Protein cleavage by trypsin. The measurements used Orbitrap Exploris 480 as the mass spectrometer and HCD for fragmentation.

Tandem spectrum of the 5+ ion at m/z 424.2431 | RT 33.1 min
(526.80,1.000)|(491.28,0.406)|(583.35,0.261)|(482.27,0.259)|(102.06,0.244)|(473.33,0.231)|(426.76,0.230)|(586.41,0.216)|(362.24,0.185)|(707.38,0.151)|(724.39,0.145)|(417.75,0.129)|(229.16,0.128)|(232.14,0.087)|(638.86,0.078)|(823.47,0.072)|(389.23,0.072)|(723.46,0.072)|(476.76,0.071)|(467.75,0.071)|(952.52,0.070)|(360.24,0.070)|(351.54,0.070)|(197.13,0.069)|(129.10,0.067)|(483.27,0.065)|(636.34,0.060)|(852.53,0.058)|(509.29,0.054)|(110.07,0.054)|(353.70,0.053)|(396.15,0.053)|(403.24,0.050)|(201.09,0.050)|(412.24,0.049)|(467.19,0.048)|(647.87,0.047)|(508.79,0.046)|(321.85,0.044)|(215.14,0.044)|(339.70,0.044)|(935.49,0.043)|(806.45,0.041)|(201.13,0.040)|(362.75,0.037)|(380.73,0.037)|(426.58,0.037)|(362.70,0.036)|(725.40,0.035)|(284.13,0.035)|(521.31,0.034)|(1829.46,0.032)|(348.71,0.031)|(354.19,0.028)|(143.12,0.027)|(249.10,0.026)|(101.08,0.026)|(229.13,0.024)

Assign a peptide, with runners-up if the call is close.
QLKPADAVEIAEEHLLKGR
ID confidence: very strong

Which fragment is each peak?
232.14 y(2) +GR, 360.24 y(3) +K, 473.33 y(4) +L, 586.41 y(5) +L, 723.46 y(6) +H, 362.24 y(6)(2+), 852.53 y(7) +E, 426.76 y(7)(2+), 491.28 y(8)(2+) +E, 526.80 y(9)(2+) +A, 351.54 y(9)(3+), 583.35 y(10)(2+) +I, 389.23 y(10)(3+), 647.87 y(11)(2+) +E, 724.39 b(7), 362.70 b(7)(2+), 823.47 b(8) +V, 412.24 b(8)(2+), 952.52 b(9) +E, 476.76 b(9)(2+), 417.75 y(7)-H2O(2+), 482.27 y(8)-H2O(2+), 638.86 y(11)-H2O(2+), 521.31 b(5)-NH3, 636.34 b(6)-NH3, 707.38 b(7)-NH3, 353.70 b(7)-H2O(2+), 354.19 b(7)-NH3(2+), 806.45 b(8)-NH3, 403.24 b(8)-H2O(2+), 935.49 b(9)-NH3, 467.75 b(9)-H2O(2+), 201.09 int AE, 284.13 int PAD, 396.15 int EEH, 467.19 int AEEH, 102.06 imm E, 110.07 imm H

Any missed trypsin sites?
Yes; the enzyme missed 1, after K17.

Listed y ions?
y2, y3, y4, y5, y6, y7, y8, y9, y10 and y11.

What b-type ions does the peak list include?
b7, b8 and b9.